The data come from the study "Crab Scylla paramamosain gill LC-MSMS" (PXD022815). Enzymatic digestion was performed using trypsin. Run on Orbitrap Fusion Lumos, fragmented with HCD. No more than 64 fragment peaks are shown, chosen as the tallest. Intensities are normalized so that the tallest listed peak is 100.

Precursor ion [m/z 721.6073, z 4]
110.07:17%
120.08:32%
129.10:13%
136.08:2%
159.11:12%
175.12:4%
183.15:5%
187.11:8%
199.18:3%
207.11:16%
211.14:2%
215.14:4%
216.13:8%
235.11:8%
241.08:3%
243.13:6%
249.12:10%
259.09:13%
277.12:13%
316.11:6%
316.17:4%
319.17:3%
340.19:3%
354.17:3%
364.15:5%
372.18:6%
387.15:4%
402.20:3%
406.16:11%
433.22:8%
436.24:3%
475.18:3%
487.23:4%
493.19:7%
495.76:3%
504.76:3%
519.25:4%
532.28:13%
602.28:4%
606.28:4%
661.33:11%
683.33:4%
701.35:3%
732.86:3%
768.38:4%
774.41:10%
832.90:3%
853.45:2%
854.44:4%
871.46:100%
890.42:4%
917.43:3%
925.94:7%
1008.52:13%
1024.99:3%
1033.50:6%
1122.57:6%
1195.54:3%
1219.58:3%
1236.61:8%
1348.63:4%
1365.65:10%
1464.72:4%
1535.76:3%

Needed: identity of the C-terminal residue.
Arginine, written R.

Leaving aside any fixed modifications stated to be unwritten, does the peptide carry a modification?
No modifications to list.

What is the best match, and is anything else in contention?
VSFEELISKADEAVENNHPLEVNSGR
Posterior probability: 99%

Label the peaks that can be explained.
110.07: imm(H)
120.08: imm(F)
159.11: a2
175.12: y1
183.15: PL-CO internal
187.11: b2
207.11: SF-CO internal
211.14: PL internal
215.14: EL-CO internal
216.13: SK internal
235.11: SF internal
241.08: EE-H2O internal
243.13: EL internal
249.12: FE-CO internal
259.09: EE internal
277.12: FE internal
316.11: ADE internal
316.17: b3-H2O
319.17: y3
340.19: PLE internal
354.17: EEL-H2O internal
364.15: SFE internal
372.18: EEL internal
387.15: ADEA internal
402.20: SKAD internal
406.16: FEE internal
433.22: y4
436.24: y8^2+
493.19: SFEE internal
495.76: y9-H2O^2+
504.76: y9^2+
519.25: FEEL internal
532.28: y5
661.33: y6
683.33: y12^2+
701.35: b13-H2O^2+
732.86: y13^2+
768.38: y14^2+
774.41: y7
832.90: y15^2+
853.45: y8-H2O
854.44: y8-NH3
871.46: y8
890.42: y16^2+
917.43: y17-NH3^2+
925.94: y17^2+
1008.52: y9
1024.99: y19-NH3^2+
1033.50: y19^2+
1122.57: y10
1219.58: y11-NH3
1236.61: y11
1348.63: y12-NH3
1365.65: y12
1464.72: y13
1535.76: y14

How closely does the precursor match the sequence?
The m/z calculates to 721.6084, so the error is -1.6 ppm.